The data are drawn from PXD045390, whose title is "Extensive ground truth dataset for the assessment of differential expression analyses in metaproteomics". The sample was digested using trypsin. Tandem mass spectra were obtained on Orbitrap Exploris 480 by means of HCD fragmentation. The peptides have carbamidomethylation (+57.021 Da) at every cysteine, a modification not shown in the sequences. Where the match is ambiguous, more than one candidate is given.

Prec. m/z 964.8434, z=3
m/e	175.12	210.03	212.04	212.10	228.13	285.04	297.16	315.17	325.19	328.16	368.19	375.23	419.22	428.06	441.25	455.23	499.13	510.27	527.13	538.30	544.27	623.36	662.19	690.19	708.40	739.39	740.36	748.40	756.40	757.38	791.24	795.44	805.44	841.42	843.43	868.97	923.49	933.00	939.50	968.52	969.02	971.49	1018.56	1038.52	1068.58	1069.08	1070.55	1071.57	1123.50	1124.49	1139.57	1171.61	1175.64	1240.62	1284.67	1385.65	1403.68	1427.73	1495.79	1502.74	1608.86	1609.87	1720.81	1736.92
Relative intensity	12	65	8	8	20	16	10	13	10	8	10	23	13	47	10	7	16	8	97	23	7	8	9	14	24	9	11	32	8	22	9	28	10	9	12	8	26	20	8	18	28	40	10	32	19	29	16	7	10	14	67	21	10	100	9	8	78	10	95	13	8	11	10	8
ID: INSASANVTVAGAGALPNLTVGASHTVSGQK
Conf.: 99%
Chemical formula: C122H206N38O43
Calculated monoisotopic mass: 2891.5101 Da
Matched intensity: 41%
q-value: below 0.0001
Protein: Exported nodulation like protein (nodT2, Q1MCG5)
Protein positions: 81-111
Interpreted peaks:
ion	m/z
y15	1495.79
b13-NH3	1139.57
y10	971.49
y15²⁺	748.40
y23²⁺ isotope	1069.08
y21²⁺ isotope	969.02
b8	757.38
y12	1171.61
b2	228.13
y20²⁺	933.00
y23²⁺	1068.58
y21²⁺	968.52
y11	1070.55
b3	315.17
y4	419.22
y8	843.43
b8-NH3	740.36
b4-H2O	368.19
int(LPN)	325.19
b3-H2O	297.16
y15-H2O²⁺	739.39
y18	1736.92
y18²⁺	868.97
y7	756.40
b10-H2O	939.50
b6	544.27
b5-H2O	455.23